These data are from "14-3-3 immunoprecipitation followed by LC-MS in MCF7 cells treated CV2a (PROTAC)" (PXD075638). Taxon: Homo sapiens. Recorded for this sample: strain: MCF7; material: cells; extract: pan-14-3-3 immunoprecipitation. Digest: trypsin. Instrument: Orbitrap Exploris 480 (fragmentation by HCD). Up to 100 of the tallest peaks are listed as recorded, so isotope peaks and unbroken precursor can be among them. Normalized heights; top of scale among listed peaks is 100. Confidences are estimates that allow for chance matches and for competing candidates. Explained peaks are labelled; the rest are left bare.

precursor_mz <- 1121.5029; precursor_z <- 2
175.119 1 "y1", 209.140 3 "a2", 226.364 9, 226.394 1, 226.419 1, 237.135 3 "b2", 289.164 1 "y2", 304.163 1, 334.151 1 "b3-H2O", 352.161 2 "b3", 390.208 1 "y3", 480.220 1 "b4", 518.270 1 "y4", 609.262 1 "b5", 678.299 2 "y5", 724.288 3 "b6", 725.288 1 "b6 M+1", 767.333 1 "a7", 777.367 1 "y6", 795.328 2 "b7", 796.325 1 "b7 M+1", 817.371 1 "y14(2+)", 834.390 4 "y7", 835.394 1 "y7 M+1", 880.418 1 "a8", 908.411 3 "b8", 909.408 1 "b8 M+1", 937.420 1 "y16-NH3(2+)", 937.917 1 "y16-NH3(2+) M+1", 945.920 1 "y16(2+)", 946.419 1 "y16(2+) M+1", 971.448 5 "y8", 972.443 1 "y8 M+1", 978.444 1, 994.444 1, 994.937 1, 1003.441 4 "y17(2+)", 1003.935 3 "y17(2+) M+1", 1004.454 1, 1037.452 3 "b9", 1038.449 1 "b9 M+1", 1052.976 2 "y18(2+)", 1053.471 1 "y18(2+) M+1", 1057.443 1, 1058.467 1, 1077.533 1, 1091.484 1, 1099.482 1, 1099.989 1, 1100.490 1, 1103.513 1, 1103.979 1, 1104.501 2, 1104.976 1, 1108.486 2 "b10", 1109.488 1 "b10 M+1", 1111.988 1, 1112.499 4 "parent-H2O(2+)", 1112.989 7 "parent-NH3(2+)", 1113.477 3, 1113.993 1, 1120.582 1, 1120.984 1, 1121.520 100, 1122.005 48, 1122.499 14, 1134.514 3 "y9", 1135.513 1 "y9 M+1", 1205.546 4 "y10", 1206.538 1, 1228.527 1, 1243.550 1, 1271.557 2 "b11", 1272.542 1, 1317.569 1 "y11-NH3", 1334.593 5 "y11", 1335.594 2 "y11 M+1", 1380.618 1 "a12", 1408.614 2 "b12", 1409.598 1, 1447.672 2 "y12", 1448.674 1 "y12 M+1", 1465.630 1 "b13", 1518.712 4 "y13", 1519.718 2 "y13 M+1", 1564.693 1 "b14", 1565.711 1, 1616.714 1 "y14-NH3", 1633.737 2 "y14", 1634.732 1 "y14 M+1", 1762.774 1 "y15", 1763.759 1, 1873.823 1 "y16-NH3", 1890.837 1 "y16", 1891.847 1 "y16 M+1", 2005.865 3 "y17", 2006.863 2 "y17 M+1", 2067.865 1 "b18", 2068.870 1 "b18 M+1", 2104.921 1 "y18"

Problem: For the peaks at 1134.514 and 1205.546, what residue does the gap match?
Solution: The gap comes to 71.032. The residue that fits is alanine (A), residue mass 71.037.

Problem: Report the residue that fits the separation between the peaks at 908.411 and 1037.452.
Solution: Gap: 129.041 | Match: glutamate (E) | Residue mass: 129.043

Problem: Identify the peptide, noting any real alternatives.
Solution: HVDQEDAIEAYHGVC[Carbamidomethyl]QTNR
Assignment confidence: confident, 99%

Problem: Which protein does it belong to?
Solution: Isoform 2 of Unconventional myosin-Vb (MYO5B, Q9ULV0-2), residues 438 to 456.

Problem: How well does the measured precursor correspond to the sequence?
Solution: With a calculated m/z of 1121.5007, the error comes to +1.9 ppm.